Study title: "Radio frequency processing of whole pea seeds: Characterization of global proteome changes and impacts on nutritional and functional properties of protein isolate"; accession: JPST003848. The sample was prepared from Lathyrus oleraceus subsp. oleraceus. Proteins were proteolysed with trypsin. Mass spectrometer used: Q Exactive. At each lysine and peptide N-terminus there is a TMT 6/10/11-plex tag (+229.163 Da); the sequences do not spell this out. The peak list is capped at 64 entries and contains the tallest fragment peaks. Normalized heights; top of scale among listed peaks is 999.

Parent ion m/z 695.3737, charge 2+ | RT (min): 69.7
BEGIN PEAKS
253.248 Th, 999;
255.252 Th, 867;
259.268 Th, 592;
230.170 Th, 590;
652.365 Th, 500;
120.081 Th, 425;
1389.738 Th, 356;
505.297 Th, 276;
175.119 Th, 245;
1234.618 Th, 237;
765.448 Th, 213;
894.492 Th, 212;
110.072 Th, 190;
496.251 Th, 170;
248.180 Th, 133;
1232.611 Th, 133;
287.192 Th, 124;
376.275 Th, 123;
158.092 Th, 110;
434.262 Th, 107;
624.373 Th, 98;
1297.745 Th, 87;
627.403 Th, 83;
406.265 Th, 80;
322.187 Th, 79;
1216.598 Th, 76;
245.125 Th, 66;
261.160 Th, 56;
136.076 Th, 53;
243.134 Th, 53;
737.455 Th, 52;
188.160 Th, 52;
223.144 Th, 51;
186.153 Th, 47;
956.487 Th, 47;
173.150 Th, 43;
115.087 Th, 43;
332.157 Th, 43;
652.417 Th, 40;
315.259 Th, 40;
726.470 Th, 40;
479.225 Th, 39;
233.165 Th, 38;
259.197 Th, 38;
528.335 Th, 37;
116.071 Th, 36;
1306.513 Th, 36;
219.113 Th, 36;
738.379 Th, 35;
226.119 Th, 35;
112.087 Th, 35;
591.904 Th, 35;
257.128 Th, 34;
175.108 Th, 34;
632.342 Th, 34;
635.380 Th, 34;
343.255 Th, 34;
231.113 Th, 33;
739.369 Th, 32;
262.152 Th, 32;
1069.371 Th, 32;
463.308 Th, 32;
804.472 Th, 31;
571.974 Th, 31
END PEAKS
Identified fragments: 112.087 [imm(R-NH3)], 120.081 [imm(F)], 158.092 [y1-NH3], 175.119 [y1], 230.170 [intact tag], 245.125 [y2-NH3], 259.197 [a1], 262.152 [y2], 287.192 [b1], 332.157 [y3-NH3], 406.265 [a2], 434.262 [b2], 479.225 [y4-NH3], 496.251 [y4], 505.297 [b3], 624.373 [a4], 652.365 [b4], 737.455 [a5], 738.379 [y6], 765.448 [b5], 894.492 [b6], 956.487 [y8], 1389.738 [precursor]
Putative IDs:
- GFAFLEFSSR	99%
Mods: only the fixed ones
Formula: C63[13C]4H97N14[15N]O17
Calculated monoisotopic mass: 1388.7291 Da
Error: +2.7 ppm
Matched intensity: 45%
Bond coverage: 8 of 9
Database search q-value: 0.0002
Protein match: RRM domain-containing protein (KIW84_046292, A0A9D4XKW7)
Position in protein: 341-350
Observed mass: 1388.733 Da
Order not fixed by the main ion series: F7-S8